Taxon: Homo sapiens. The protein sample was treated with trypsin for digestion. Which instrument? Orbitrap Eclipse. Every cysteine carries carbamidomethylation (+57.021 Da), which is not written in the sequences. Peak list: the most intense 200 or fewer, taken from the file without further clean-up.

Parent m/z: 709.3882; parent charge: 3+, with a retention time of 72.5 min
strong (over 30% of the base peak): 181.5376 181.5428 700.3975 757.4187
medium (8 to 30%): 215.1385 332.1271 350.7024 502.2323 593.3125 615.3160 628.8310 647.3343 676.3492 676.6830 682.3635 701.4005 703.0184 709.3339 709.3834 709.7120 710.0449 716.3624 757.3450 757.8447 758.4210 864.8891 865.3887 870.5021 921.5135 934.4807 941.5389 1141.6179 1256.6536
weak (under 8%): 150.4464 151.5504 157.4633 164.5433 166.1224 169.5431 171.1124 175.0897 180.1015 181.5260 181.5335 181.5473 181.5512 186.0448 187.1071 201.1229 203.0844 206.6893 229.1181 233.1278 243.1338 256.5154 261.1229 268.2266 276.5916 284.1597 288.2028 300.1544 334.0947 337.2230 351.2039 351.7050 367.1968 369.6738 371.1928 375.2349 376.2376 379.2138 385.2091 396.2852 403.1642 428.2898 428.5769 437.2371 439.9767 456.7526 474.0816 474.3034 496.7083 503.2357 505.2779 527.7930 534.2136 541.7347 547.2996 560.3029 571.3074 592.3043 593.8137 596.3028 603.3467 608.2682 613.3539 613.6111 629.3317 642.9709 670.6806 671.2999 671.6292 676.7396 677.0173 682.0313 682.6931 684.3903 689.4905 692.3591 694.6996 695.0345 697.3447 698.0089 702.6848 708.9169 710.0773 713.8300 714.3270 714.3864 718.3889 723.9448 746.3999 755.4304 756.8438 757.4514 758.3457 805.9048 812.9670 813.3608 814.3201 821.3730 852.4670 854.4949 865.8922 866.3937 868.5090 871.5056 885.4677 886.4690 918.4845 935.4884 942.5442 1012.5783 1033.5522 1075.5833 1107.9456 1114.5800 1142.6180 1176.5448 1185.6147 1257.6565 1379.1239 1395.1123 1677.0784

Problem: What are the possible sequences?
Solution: AMEAVLTGLVEAALGPEVLSR, confident, 99%

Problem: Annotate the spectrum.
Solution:
mz,ion
175.09,a2+
203.08,b2+
300.15,int(EAV)
332.13,b3+
350.70,y6++
351.20,y6++ isotope
351.71,y6++ 2nd isotope
371.19,int(VEAA)
375.23,y3+
379.21,y7++
385.21,int(EAAL)
403.16,b4+
474.30,y4+
502.23,b5+
503.24,b5+ isotope
571.31,y11++
603.35,y5+
615.32,b6+
700.40,y6+
701.40,y6+ isotope
709.38,parent+++
709.71,parent+++ isotope
710.04,parent+++ 2nd isotope
716.36,b7+
757.42,y7+
812.97,y16++
870.50,y8+
871.51,y8+ isotope
886.47,b9+
941.54,y9+
942.54,y9+ isotope
1012.58,y10+
1114.58,b11+
1141.62,y11+
1142.62,y11+ isotope
1185.61,b12+
1256.65,b13+
1257.66,b13+ isotope

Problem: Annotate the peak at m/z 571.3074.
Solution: The peak at m/z 571.3074 belongs to y11++, i.e. the last 11 residues (EAALGPEVLSR), charge 2+.